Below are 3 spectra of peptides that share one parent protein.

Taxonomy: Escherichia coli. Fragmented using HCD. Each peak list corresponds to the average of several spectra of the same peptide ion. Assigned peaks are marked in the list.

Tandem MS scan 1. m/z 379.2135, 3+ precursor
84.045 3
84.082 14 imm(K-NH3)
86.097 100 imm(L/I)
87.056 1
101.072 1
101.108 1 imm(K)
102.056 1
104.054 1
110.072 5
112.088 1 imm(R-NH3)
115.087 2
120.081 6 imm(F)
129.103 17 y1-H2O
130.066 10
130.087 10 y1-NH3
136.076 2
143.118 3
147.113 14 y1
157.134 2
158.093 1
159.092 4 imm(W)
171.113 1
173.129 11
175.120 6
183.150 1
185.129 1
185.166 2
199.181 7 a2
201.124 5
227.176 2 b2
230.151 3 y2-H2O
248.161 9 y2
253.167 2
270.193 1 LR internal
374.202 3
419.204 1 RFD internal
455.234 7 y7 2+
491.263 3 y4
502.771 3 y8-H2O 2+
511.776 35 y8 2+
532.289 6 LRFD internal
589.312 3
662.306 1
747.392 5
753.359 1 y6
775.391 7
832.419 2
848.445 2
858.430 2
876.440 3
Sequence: ILRFDGWTK
Estimated confidence: almost certain, 99%
Lower-ranked matches: n/a

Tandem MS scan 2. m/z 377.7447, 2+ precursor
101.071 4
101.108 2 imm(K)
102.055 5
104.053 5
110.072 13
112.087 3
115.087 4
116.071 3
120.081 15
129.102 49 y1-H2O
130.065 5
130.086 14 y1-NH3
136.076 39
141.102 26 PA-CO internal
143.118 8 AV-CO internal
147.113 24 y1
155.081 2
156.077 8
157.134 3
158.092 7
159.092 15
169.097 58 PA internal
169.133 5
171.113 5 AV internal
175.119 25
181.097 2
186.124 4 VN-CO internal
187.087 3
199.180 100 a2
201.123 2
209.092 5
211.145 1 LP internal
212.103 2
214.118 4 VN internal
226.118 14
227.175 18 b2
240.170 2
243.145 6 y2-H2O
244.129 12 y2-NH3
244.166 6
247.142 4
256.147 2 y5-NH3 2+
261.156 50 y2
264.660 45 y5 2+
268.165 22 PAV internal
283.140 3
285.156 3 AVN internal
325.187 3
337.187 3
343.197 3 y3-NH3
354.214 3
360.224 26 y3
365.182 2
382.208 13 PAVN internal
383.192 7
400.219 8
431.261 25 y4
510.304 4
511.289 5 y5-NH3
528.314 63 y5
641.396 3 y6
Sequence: ILPAVNK
Estimated confidence: almost certain, 99%
Lower-ranked matches: n/a

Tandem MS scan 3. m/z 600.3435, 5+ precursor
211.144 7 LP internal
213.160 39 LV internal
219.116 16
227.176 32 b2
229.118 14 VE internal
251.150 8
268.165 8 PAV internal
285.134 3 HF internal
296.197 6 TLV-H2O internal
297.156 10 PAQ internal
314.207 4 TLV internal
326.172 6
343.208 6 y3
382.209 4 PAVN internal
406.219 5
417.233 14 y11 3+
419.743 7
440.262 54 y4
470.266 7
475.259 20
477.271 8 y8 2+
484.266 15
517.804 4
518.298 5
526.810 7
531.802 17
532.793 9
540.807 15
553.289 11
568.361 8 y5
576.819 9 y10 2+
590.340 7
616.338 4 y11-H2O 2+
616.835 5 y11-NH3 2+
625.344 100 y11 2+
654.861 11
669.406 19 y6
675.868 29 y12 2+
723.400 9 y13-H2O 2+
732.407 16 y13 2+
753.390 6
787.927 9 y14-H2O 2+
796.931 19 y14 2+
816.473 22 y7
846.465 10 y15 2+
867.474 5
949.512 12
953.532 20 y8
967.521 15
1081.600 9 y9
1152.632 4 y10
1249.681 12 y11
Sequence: ILPAVNKGDALTLVELTPAQHFTKPPAR
Estimated confidence: almost certain, 99%
Lower-ranked matches: n/a

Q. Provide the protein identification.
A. DNA topoisomerase 1 (topA, P06612).

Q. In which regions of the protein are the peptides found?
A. ILRFDGWTK (428-436), ILPAVNK (449-455), ILPAVNKGDALTLVELTPAQHFTKPPAR (449-476).

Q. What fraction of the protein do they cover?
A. 37 out of 865 residues (4%).